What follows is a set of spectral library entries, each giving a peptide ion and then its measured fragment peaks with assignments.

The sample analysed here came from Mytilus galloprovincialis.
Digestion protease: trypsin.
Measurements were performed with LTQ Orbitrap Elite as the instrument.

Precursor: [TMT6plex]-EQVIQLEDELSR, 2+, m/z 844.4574
175.119 23 y1
230.171 39 tag ion
251.248 59
255.261 48
259.275 48
261.268 68
305.986 20
359.213 29 b1
375.117 19
487.273 35 b2
504.278 49 y4
531.926 19
558.344 22 a3
567.032 24
586.342 45 b3
699.426 34 b4
723.766 21
760.583 21
794.586 27
827.486 38 b5
856.297 28
921.257 20
928.216 22
932.656 23
991.988 27
1015.777 24
1102.572 23 y9
1121.962 25
1177.149 23
1201.639 25 y10
1227.945 25
1254.480 24
1329.684 33
1330.700 36
1389.649 21
1459.728 30
1515.773 37
1530.765 66
1531.777 100
1533.791 85
ID confidence: near certain, 99%

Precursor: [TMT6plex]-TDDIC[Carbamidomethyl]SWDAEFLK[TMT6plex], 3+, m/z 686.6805
105.082 29
159.092 54 immonium W
230.170 43 tag ion
251.247 72
255.260 61
259.274 67
376.274 95 y1
461.774 25
471.747 30
474.632 25
489.359 73 y2
561.270 100 b3
606.028 29
636.428 47 y3
658.021 34
674.354 38 b4
677.525 31
730.120 28
743.372 30
744.969 26
790.728 29
806.390 30 a5
834.381 77 b5
836.508 44 y5
839.914 30
891.399 29
894.425 39
921.410 53 b6
1021.408 32
1052.767 40
1108.848 37
1121.148 37
1215.143 37
1326.290 38
1399.186 42
1430.068 38
1513.116 40
1535.190 39
1756.071 52
1782.852 43
ID confidence: near certain, 99%

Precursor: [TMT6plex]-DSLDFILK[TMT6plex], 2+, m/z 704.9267
120.080 3 immonium F
173.149 3
188.159 4
230.170 32 tag ion
251.247 100
253.241 74
253.253 7
255.248 5
255.261 68
257.255 59
259.262 5
261.268 65
273.212 4
316.150 4 SLD internal
345.197 16 b1
376.187 2 LDF internal
376.275 23 y1
404.232 7 a2
432.228 12 b2
489.358 15 y2
517.317 5 a3
545.312 7 b3
588.355 3
602.444 9 y3
660.338 77 b4
749.512 15 y4
766.366 2
779.414 14 a5
807.405 47 b5
864.541 8 y5
892.499 10 a6
920.490 28 b6
1033.576 8 b7
1064.648 4 y7
1179.668 5
1236.712 4
1250.717 7
1251.720 31
1253.724 35
1254.145 2
ID confidence: near certain, 99%

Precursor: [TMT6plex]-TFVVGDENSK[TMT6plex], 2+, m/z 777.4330
176.160 8
188.160 9
230.170 82 tag ion
251.248 58
253.242 49
255.261 42
257.255 55
303.224 9 a1
331.218 17 b1
376.276 19 y1
434.259 6
450.292 14 a2
463.309 7 y2
478.286 26 b2
549.361 12 a3
577.354 47 b3
648.426 8 a4
676.426 11 b4
688.384 6 y4-H2O
706.395 18 y4
770.370 6
848.470 18 b6
878.439 32 y6
960.491 6 y7-NH3
976.506 6
977.507 39 b7
1031.277 6
1070.341 6
1076.580 10 y8
1093.610 7
1223.638 8 y9
1223.755 6
1255.069 6
1319.659 7
1324.688 12
1357.480 6
1366.789 7
1377.714 7
1378.701 16
1395.732 100
ID confidence: near certain, 99%